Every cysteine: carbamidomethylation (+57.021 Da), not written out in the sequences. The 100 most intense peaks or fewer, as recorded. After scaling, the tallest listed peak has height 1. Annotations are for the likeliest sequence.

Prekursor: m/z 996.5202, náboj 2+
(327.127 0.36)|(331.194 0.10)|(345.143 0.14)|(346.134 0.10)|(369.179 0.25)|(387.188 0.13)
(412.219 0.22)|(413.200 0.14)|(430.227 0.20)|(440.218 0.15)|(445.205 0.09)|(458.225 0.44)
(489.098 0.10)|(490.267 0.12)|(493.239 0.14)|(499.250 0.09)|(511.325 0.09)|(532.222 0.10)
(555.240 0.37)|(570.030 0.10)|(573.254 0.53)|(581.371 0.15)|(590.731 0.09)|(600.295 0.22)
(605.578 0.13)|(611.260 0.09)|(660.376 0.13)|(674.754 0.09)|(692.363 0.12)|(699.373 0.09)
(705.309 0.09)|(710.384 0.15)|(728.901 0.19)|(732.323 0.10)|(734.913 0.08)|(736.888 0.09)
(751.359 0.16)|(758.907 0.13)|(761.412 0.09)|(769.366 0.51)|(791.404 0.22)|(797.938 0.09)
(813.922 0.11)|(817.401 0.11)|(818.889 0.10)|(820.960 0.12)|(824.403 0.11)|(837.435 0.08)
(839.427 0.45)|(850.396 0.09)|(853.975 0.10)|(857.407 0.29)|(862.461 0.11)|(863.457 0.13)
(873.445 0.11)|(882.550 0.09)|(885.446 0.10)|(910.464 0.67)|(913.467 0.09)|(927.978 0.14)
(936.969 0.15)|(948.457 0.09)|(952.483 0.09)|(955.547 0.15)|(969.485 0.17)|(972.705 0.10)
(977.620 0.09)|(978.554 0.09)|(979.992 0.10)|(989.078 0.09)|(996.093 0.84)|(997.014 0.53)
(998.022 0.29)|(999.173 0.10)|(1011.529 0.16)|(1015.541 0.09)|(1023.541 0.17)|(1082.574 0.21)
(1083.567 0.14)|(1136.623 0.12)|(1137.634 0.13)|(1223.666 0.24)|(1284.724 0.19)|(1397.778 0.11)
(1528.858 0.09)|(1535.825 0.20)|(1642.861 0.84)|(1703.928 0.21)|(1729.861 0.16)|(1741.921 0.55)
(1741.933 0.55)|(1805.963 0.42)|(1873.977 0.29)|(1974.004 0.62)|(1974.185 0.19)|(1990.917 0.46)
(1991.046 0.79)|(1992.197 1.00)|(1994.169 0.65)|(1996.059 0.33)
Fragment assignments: 692.363 -> y6, 839.427 -> y7, 910.464 -> y8, 1023.541 -> y9, 1136.623 -> y10, 1223.666 -> y11, 710.384 -> y13^2, 1805.963 -> y17, 345.143 -> b4, 458.225 -> b5, 573.254 -> b6, 769.366 -> b8, 969.485 -> b10, 1082.574 -> b11, 1642.861 -> b16, 1741.933 -> b17, 758.907 -> y14-H2O^2, 327.127 -> b4-H2O, 440.218 -> b5-H2O, 555.240 -> b6-H2O, 751.359 -> b8-H2O, 862.461 -> b17-H2O^2, 927.978 -> b18-H2O^2, 430.227 -> a5, 387.188 -> int(TGID), 490.267 -> int(FDKV), 1137.634 -> y10 13C
Candidate sequences:
* DATGIDPVSLIAFDKVVMT (confidence 99%)
Formula: C89H146N20O29S
Mass error: -1.3 ppm
Explained intensity: 36%
Organism: Escherichia coli
Stretches of unproven order: D1-A2, T3-G4, P7-V8, D14-V16, M18-T19

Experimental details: The study's record names Saccharomyces cerevisiae and Escherichia coli str. K-12 substr. W3110. The sample: extract: newly synthesised protein eluate (amino acid-blocked streptavidin beads). Enzymatic digestion was performed using trypsin. The mass spectrometer used for acquisition was Bruker Daltonics timsTOF series.